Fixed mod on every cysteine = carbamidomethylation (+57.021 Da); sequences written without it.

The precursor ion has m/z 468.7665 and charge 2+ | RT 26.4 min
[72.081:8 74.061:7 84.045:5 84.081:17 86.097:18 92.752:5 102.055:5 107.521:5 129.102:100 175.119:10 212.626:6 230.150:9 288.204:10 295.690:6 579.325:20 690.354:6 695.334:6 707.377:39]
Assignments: y1 +R = 175.12 | y5 = 579.33 | y6 +Q = 707.38 | b2 +TK = 230.15 | y6-NH3 = 690.35 | a1 = 74.06 | imm Q-NH3 = 84.05 | imm K-NH3 = 84.08 | imm L/I = 86.10
First choice: TKQSIFGR
How sure: good
Competing matches: none
Mods: none
Error: -0.4 ppm
Matched intensity: 46%
Bonds covered: 3 of 7
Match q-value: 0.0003

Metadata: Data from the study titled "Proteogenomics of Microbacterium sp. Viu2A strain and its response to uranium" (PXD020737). The sample analysed here came from Microbacterium sp. The sample: strain: Viu2A. Digestion: trypsin. Mass spectrometer: Q Exactive HF.